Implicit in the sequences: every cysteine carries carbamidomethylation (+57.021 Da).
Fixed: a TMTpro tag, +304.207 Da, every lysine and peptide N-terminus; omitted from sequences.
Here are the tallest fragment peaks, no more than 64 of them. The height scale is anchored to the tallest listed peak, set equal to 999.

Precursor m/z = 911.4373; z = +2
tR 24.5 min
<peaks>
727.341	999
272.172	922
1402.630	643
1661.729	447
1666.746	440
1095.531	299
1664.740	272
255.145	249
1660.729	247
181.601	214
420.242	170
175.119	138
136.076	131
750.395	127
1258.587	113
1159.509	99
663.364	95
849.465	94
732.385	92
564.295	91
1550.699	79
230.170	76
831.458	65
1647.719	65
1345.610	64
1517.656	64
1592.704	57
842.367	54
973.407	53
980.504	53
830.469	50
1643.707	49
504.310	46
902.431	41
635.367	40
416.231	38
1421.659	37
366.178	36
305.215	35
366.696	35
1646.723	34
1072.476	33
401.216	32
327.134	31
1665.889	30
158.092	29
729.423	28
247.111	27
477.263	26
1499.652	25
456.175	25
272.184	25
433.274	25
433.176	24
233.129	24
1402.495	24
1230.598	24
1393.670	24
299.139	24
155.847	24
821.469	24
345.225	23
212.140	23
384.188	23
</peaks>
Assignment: DGSVSVMDYYEPR, 99%
Mods: only the fixed ones; Formula: C73[13C]7H121N17[15N]2O27S; Theoretical neutral mass: 1820.8576 Da; Precursor error: +1.4 ppm; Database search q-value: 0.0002; Protein match: CD109 antigen (Cd109, Q8R422); Species: Mus musculus; Observed mass: 1820.860 Da; Order not fixed by the main ion series: none
Fragment matches: 175.12 is y1 | 272.17 is y2 | 401.22 is y3 | 727.34 is y5 | 842.37 is y6 | 973.41 is y7 | 1072.48 is y8 | 1159.51 is y9 | 1345.61 is y11 | 1402.63 is y12 | 420.24 is b1 | 477.26 is b2 | 564.30 is b3 | 663.36 is b4 | 750.40 is b5 | 849.47 is b6 | 980.50 is b7 | 1095.53 is b8 | 1258.59 is b9 | 1421.66 is b10 | 1550.70 is b11 | 158.09 is y1-NH3 | 255.15 is y2-NH3 | 384.19 is y3-NH3 | 732.39 is b5-H2O | 831.46 is b6-H2O | 635.37 is a4 | 821.47 is a6 | 1230.60 is a9 | 1393.67 is a10 | 902.43 is precursor-H2O++ | 299.14 is int(YY-CO) | 327.13 is int(YY) | 433.18 is int(SVMD) | 456.18 is int(YYE) | 136.08 is immonium Y | 305.22 is whole tag

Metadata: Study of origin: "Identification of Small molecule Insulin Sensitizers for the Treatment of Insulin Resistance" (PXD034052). Source organism: Mus musculus. The sample: multiplex: pooled TMTpro-16plex channels of mixed experimental conditions. Digestion enzyme: trypsin. Instrument and fragmentation method: Orbitrap Eclipse, HCD.